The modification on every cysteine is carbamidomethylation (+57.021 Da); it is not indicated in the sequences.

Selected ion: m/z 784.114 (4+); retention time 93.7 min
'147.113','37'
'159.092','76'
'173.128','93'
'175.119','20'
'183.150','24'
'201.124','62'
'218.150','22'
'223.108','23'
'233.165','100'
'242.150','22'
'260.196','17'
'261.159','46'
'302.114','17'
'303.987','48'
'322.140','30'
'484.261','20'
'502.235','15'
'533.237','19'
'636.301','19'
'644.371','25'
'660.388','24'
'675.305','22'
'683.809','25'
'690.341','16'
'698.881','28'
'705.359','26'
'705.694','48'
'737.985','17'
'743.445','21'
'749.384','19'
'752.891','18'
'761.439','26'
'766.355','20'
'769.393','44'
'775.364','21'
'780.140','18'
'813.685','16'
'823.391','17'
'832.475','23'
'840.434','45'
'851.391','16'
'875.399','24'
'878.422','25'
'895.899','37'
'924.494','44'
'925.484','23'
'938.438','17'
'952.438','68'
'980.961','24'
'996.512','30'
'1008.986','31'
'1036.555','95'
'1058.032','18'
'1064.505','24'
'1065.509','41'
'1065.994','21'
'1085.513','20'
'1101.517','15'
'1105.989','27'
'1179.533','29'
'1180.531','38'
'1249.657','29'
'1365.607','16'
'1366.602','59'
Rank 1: FLSYALIDPSHEGTAEGMENMADAVTHAR (probable, 90%)
Chemical formula: C134H205N37O46S2
Share of listed intensity explained: 18%
From protein: Golgi brefeldin A resistant guanine nucleotide exchange factor 1 (GBF1, A0ABI0NXB0)
Protein positions: 108-136
Species: Bos taurus
Measured neutral mass: 3132.427 Da
Stretches of unproven order: F1-L2, S3-A5, I7-D8, P9-E19, N20-M21, D23-V25, T26-A28
Interpreted peaks: 175.119 y1 | 484.261 y4 | 769.393 y7 | 840.434 y8 | 1085.513 y10 | 1105.989 y21 2+ | 813.685 y23 3+ | 851.391 y24 3+ | 261.159 b2 | 233.165 a2

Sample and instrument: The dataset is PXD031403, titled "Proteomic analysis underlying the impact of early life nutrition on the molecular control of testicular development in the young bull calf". Sample species: Bos taurus. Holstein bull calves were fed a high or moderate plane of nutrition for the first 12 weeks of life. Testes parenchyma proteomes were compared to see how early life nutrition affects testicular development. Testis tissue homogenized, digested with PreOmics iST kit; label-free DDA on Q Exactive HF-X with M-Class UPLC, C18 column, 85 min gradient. Conditions of this sample: material: testes parenchyma. Digestion was done with trypsin. Peptide fragmentation: HCD.